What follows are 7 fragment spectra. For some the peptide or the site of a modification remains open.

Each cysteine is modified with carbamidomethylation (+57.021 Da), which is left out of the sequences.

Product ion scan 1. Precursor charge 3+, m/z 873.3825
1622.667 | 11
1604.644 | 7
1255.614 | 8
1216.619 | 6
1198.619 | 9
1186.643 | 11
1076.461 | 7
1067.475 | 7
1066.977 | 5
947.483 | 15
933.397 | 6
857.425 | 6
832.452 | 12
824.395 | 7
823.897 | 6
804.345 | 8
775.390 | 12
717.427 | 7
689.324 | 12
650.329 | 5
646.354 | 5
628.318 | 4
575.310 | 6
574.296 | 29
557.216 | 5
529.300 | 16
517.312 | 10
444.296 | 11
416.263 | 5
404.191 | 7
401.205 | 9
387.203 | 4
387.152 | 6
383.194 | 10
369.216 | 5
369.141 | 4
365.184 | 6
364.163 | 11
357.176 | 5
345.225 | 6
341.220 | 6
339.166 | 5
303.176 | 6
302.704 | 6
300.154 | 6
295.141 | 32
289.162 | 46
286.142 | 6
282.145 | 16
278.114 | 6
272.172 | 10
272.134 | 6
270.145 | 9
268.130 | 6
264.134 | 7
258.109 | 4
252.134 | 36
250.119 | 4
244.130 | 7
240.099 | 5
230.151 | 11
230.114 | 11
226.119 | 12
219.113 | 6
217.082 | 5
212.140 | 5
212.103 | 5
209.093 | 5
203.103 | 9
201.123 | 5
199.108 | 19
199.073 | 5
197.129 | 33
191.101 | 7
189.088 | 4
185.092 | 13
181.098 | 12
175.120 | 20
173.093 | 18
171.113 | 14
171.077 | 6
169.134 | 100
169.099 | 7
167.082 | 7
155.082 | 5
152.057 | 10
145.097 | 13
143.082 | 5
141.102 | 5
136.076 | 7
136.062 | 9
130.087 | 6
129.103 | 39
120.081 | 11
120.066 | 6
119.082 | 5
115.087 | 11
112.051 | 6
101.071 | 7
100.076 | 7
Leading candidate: ATPVPT(+79.97)TTKPASYSSDEDDGIDNR selected as M+1
Assignment confidence: fairly confident, 90%
Theoretical neutral mass: 2616.1229 Da
Residues the ladder does not order: A1-T2, P5-D16, G20-I21
Labelled peaks:
Imm-Y 136.076
a2 145.097
b2-H2O 155.082
b2 173.093
y1 175.120
b3-H2O 252.134
b3 270.145
y2-NH3 272.134
internal DGI 286.142
y2 289.162
a4 341.220
b4 369.216
y3 404.191
y5 574.296
y6 689.324
y7 804.345
y8 933.397
y15-H2O 1622.667

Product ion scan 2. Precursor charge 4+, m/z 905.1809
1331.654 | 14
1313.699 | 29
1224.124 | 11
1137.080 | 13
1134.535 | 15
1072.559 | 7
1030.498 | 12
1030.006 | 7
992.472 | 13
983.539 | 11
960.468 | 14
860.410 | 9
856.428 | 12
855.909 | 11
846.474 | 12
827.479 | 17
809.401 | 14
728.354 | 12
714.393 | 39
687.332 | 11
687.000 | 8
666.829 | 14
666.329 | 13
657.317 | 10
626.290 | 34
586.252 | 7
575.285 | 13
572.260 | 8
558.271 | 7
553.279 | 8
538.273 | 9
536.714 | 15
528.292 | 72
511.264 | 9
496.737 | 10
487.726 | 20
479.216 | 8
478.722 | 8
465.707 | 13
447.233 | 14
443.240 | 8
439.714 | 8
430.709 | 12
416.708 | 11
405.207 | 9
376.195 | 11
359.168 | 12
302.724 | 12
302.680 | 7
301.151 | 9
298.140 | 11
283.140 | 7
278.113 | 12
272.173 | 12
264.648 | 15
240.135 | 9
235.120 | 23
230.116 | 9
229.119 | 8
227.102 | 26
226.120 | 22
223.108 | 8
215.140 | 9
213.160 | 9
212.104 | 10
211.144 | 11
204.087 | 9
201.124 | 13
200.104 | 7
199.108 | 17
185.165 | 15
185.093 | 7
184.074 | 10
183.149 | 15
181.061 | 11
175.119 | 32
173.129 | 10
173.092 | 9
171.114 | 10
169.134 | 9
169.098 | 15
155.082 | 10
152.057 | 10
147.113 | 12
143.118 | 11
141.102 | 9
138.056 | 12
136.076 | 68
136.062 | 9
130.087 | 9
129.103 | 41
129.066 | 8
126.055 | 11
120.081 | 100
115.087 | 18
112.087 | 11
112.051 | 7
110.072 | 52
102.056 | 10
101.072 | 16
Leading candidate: DSRPTS(+79.97)PHNVSSPVTYRPMDPQNFLSVPGAAGR
Assignment confidence: leaning, 65%
Other possibilities: DSRPT(+79.97)SPHNVSSPVTYRPMDPQNFLSVPGAAGR (doubtful, 20%)
These differ only in where the modification sits.
Protein's organism: Neurospora crassa
Labelled peaks (best match):
Imm-Q 101.072
Imm-H 110.072
Imm-R-NH3 112.087
Imm-F 120.081
Imm-Y 136.076
y1 175.119
internal GAA 200.104
internal PGA 226.120
y6 2+ 264.648
internal NVS-H2O 283.140
internal NVS 301.151
b3 359.168
b8-H3PO4 2+ 430.709
b9-H3PO4 2+ 487.726
y6-NH3 511.264
y6 528.292
b9 2+ 536.714
b10 2+ 586.252
b6-H3PO4 626.290
y8 714.393
y9 827.479
b8-H3PO4 860.410
y19-H2O 2+ 1030.006
y19-NH3 2+ 1030.498
y21 2+ 1137.080
y23 2+ 1224.124
y13 1313.699

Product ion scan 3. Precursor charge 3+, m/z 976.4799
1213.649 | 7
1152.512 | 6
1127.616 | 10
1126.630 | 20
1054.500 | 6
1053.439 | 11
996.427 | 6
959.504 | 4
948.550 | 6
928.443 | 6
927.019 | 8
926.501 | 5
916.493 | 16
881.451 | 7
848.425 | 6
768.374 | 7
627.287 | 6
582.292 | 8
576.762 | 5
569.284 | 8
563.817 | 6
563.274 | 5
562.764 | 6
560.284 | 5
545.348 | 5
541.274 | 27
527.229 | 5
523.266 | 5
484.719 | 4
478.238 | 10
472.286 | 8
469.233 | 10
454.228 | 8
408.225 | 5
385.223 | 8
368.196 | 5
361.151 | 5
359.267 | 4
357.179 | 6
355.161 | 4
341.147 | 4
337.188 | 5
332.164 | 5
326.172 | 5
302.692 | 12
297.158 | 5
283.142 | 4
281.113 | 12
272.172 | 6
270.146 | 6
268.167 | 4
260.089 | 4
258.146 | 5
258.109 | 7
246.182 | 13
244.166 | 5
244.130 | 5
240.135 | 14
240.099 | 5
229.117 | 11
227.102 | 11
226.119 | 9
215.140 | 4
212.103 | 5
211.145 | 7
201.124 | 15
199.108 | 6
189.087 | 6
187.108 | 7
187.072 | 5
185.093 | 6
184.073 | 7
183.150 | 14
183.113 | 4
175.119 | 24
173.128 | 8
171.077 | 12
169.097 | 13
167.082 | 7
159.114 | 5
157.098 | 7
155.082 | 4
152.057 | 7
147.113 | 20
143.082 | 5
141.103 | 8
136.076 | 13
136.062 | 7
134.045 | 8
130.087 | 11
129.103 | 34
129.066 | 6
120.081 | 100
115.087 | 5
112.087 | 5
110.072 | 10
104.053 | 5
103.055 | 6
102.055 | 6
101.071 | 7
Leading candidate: RLDSS(+79.97)PPYGVTSVSTSSPLGGEQWIVK
Assignment confidence: leaning, 70%
Other possibilities: RLDS(+79.97)SPPYGVTSVSTSSPLGGEQWIVK (doubtful, 20%); RLDSSPPY(+79.97)GVTSVSTSSPLGGEQWIVK (doubtful, 10%)
These differ only in where the modification sits.
Protein's organism: Neurospora crassa
Labelled peaks (best match):
Imm-Q 101.071
Imm-E 102.055
Imm-R-NH3 112.087
y1-H2O 129.103
y1-NH3 130.087
Imm-Y 136.076
y1 147.113
internal GVT-H2O 240.135
y2 246.182
internal GVT 258.146
internal PLG 268.167
internal LGGE 357.179
y3 359.267
b3-NH3 368.196
b3 385.223
b9-H3PO4 2+ 478.238
b9 2+ 527.229
b5-H3PO4 541.274
y4 545.348
y10 2+ 563.817
b10 2+ 576.762
internal PLGGEQ 582.292
b11 2+ 627.287
y8 916.493
b8 996.427
b9 1053.439
b21-H2O 2+ 1054.500
y10 1126.630
b10 1152.512
y11 1213.649

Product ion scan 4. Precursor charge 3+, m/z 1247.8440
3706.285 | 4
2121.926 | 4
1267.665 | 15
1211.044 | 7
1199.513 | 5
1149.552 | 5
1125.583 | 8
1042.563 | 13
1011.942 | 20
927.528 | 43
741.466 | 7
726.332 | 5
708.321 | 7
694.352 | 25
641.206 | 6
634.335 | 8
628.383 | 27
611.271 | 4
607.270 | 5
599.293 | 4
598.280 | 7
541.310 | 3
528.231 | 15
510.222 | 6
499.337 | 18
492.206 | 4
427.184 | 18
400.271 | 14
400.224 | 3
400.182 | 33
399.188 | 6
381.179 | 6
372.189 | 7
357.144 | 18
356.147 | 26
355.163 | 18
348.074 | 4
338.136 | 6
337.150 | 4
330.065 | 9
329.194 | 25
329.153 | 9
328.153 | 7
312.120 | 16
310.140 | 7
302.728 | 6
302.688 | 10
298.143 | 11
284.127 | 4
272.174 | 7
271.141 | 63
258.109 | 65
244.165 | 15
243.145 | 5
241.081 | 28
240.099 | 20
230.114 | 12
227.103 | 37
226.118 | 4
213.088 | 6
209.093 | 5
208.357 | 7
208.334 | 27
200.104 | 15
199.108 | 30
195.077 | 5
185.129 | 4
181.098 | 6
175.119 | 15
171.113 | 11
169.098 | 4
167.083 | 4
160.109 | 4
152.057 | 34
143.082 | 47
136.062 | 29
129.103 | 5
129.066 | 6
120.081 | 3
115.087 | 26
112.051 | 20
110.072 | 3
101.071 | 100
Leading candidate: AAQEPTPEEAT(+79.97)PEATPDSDEDDAAT(+79.97)DGEIEVRPK
Assignment confidence: tentative, 40%
Other possibilities: AAQEPTPEEATPEAT(+79.97)PDSDEDDAAT(+79.97)DGEIEVRPK (doubtful, 30%); AAQEPTPEEATPEATPDS(+79.97)DEDDAAT(+79.97)DGEIEVRPK (doubtful, 10%)
These differ only in where the modification sits.
Protein's organism: Neurospora crassa
Labelled peaks (best match):
Imm-Q 101.071
a2 115.087
y1-H2O 129.103
b2 143.082
a3 243.145
y2 244.165
internal DAA 258.109
b3 271.141
internal PEA 298.143
internal EPT-H2O 310.140
internal EPT 328.153
internal QEP-H2O 337.150
internal PEE-H2O 338.136
internal QEP 355.163
internal PEE 356.147
a4 372.189
internal PEAT 399.188
b4 400.182
y3 400.271
internal PEEA 427.184
y4 499.337
b6 598.280
internal PEATPD 611.271
y5 628.383
y12-H3PO4 2+ 634.335
y6 741.466
y8 927.528
y9 1042.563
y10-H3PO4 1125.583
y12-H3PO4 1267.665

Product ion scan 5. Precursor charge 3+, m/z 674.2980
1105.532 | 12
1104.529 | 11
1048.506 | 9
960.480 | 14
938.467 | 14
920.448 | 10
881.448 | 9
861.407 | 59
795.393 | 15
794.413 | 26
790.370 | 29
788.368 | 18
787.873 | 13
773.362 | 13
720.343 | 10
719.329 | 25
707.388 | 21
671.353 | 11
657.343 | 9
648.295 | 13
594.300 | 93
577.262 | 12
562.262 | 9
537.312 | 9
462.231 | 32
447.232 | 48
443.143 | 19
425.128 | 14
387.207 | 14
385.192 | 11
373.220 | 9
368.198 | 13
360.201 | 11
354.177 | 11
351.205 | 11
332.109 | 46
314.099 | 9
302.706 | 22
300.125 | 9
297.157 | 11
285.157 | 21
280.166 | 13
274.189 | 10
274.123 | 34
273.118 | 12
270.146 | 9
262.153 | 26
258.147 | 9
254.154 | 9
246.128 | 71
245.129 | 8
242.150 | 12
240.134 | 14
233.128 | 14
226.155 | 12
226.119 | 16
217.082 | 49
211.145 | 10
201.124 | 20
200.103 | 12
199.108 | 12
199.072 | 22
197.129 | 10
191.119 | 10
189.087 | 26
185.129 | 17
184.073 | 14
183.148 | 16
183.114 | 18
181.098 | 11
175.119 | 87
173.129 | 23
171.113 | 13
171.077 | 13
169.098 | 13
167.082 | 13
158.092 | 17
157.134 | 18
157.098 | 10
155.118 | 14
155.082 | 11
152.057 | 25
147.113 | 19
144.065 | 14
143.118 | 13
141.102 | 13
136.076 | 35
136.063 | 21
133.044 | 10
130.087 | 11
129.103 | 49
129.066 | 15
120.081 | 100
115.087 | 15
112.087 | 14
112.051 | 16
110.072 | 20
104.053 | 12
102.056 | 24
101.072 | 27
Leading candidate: DTPLS(+79.97)ATSETGSSLFSNAR
Assignment confidence: doubtful, 35%
Other possibilities: DTPLSATS(+79.97)ETGSSLFSNAR (doubtful, 20%); DTPLSATSET(+79.97)GSSLFSNAR (doubtful, 20%); DTPLSAT(+79.97)SETGSSLFSNAR (doubtful, 15%)
These differ only in where the modification sits.
Protein's organism: Neurospora crassa
Labelled peaks (best match):
Imm-E 102.056
Imm-R-NH3 112.087
Imm-F 120.081
y1-NH3 158.092
y1 175.119
a2 189.087
b2-H2O 199.072
b2 217.082
internal SNA 273.118
y3 360.201
y4 447.232
y5 594.300
y6 707.388
y7 794.413
y8 881.448
y9 938.467

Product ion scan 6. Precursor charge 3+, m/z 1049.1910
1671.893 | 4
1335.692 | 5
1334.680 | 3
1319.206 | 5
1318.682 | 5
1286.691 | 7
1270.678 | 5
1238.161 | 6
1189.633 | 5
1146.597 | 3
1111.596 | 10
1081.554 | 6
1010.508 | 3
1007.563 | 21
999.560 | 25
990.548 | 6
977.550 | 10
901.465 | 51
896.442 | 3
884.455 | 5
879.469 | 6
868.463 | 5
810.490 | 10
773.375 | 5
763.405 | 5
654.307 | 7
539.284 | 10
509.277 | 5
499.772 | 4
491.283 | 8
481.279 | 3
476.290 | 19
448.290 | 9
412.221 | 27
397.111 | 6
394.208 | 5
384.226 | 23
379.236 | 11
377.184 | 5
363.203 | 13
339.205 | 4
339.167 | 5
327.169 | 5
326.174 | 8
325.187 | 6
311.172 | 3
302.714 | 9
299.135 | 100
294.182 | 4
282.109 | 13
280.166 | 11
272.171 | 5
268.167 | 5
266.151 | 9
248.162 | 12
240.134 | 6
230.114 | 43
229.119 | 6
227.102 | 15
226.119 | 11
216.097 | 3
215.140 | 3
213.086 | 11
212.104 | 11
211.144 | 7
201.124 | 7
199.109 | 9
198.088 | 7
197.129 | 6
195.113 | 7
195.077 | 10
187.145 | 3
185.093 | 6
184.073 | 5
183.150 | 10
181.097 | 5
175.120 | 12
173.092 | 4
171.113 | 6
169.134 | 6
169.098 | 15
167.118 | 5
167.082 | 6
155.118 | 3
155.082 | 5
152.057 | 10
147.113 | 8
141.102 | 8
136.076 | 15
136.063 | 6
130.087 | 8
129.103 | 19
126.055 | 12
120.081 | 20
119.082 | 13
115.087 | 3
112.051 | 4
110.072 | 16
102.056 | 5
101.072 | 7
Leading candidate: TQS(+79.97)LPPPALPQLVAEQHM(+15.99)PIPPTDKDTK
Assignment confidence: fairly confident, 90%
Theoretical neutral mass: 3144.5567 Da
Protein's organism: Neurospora crassa
Residues the ladder does not order: T1-Q2, P5-M18, P19-I20, P21-D24, K25-D26
Labelled peaks:
Imm-Q 101.072
Imm-E 102.056
Imm-H 110.072
y1-H2O 129.103
y1-NH3 130.087
y1 147.113
y3-H2O 2+ 173.092
b2-H2O 212.104
b2-NH3 213.086
b2 230.114
y2 248.162
internal PPA 266.151
b3-H3PO4 299.135
internal LPQ 339.205
internal PPPA 363.203
internal PPAL 379.236
b3 397.111
b4-H3PO4 412.221
internal PPPAL 476.290
y4 491.283
b5-H3PO4 509.277
internal PPTDK 539.284
internal PPTDKD 654.307
y8 901.465
y10 1111.596
y24-CH4SO 2+ 1286.691
y24 2+ 1318.682

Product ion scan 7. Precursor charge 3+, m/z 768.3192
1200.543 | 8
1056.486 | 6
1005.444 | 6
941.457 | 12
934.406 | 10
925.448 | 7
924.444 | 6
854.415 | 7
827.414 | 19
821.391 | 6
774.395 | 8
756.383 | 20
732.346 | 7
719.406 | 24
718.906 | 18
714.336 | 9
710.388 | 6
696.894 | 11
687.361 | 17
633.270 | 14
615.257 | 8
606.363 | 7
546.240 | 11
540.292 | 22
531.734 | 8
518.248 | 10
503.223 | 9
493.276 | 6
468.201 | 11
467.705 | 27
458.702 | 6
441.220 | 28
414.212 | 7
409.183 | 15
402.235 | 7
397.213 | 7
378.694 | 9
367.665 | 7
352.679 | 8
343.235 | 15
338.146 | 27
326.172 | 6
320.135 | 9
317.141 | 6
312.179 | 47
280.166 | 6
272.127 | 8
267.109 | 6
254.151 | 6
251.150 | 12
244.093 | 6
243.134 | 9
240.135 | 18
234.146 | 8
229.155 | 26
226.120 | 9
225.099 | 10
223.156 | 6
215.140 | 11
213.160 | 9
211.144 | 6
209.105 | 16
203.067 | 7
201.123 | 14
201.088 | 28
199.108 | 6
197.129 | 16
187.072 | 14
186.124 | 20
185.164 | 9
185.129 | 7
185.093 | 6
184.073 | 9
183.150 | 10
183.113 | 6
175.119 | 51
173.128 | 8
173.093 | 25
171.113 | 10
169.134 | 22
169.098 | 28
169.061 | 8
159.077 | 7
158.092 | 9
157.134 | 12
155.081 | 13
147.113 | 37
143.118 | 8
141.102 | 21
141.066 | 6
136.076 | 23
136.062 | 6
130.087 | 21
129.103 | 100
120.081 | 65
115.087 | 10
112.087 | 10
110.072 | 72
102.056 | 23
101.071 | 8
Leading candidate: AEHAHSVSDAGSDNAS(+79.97)FVEHR
Assignment confidence: confident, 99%
Theoretical neutral mass: 2301.9400 Da
Protein's organism: Neurospora crassa
Residues the ladder does not order: A1-E2, S8-D9, S12-S16
Labelled peaks:
Imm-E 102.056
Imm-H 110.072
Imm-R-NH3 112.087
Imm-F 120.081
y1-NH3 158.092
internal DA-CO 159.077
a2 173.093
y1 175.119
internal DA 187.072
b2 201.088
internal SD 203.067
internal HA 209.105
internal HS 225.099
internal DAG 244.093
internal EH 267.109
y2 312.179
b6 2+ 317.141
b3-H2O 320.135
b3 338.146
y6-H3PO4 2+ 378.694
b4 409.183
y7-H3PO4 2+ 414.212
y3 441.220
b9-H2O 2+ 458.702
b9 2+ 467.705
b10 2+ 503.223
a5 518.248
b11 2+ 531.734
y4 540.292
b5 546.240
b6-H2O 615.257
b6 633.270
y5 687.361
b7-H2O 714.336
b7 732.346
y6-H3PO4 756.383
y7-H3PO4 827.414
b9 934.406
y8-H3PO4 941.457
b10 1005.444
y9-H3PO4 1056.486
y11-H3PO4 1200.543

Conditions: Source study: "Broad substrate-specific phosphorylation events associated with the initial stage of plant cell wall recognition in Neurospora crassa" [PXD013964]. Organism of origin: Neurospora crassa. The peptides result from digestion with trypsin. Mass spectrometer: Q Exactive.